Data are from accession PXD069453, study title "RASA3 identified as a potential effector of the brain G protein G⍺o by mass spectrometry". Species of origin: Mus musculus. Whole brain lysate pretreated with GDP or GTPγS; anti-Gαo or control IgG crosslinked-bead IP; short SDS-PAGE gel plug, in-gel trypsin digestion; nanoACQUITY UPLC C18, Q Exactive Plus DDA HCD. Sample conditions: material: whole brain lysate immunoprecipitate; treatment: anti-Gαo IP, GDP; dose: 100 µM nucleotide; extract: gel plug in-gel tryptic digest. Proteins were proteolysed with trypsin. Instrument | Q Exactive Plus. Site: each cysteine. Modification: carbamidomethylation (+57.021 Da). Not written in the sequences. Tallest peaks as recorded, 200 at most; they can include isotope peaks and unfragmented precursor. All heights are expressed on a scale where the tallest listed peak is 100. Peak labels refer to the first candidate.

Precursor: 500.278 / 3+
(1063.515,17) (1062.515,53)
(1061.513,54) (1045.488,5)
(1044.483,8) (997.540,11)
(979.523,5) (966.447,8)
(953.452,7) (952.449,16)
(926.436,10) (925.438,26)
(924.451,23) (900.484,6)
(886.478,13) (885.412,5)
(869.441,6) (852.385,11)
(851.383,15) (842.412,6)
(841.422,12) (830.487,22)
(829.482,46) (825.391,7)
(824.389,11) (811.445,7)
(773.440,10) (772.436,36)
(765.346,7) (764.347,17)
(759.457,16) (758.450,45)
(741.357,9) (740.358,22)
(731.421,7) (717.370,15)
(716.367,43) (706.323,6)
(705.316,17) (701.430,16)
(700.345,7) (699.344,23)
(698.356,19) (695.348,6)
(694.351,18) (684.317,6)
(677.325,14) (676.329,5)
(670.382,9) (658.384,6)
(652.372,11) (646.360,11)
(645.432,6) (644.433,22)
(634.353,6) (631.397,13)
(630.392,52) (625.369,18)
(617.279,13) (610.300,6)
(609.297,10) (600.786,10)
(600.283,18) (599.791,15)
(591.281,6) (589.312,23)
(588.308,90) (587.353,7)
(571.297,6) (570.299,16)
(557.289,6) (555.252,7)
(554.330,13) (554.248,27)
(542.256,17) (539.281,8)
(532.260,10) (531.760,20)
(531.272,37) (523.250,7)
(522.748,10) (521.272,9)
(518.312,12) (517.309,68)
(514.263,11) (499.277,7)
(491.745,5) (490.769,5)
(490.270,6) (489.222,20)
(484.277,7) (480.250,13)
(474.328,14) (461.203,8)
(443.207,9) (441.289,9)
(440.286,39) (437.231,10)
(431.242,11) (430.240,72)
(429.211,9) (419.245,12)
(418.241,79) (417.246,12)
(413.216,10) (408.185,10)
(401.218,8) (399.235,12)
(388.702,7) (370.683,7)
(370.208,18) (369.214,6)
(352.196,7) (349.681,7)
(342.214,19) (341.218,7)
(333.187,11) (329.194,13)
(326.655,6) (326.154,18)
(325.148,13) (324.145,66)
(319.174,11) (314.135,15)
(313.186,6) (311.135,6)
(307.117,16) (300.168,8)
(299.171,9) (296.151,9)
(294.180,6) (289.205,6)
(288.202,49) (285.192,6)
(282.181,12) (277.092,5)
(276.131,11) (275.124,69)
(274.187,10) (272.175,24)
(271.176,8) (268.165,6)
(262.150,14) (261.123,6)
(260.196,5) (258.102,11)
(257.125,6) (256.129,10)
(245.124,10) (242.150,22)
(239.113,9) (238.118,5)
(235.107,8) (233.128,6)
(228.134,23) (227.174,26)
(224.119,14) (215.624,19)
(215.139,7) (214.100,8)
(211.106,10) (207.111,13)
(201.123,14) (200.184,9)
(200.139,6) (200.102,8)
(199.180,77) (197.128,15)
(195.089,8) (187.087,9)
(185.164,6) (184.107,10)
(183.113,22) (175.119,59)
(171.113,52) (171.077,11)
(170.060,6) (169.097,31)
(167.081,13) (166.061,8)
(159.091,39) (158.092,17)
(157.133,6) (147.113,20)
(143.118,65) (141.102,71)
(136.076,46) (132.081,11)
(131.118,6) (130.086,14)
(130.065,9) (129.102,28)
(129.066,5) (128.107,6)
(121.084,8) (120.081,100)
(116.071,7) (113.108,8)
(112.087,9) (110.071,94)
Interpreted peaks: imm(R-NH3) at 112.087; y(1)-NH3 at 158.092; y(1) at 175.119; a(2) at 199.180; a(2) 13C at 200.184; y(4)-NH3^2+ at 207.111; y(4)^2+ at 215.624; b(2) at 227.174; int. SPA-H2O at 238.118; y(2)-NH3 at 245.124; int. SPA at 256.129; y(2) at 262.150; int. PAL at 282.181; int. LQG at 299.171; int. ALQ at 313.186; y(3) at 333.187; y(7)-H2O^2+ at 349.681; int. SPAL at 369.214; int. ALQG at 370.208; y(4)-NH3 at 413.216; y(4) at 430.240; y(4) 13C at 431.242; b(5)-H2O at 484.277; y(10)-H2O^2+ at 490.270; y(10)-H2O^2+ 13C at 490.769; y(5)-NH3 at 514.263; y(6)-H2O at 570.299; y(6)-H2O 13C at 571.297; y(6) at 588.308; y(6) 13C at 589.312; b(7) at 670.382; y(7)-H2O at 698.356; y(7)-NH3 at 699.344; y(7)-NH3 13C at 700.345; y(7) at 716.367; y(7) 13C at 717.370; y(8)-H2O at 811.445; y(9) at 900.484; y(10)-H2O at 979.523; y(10) at 997.540
Match: LLSTSPALQGTPASR
Estimated confidence: 99%
Share of listed intensity explained: 21%; Cleavages seen: 10 of 14; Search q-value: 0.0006; Taxon: Mus musculus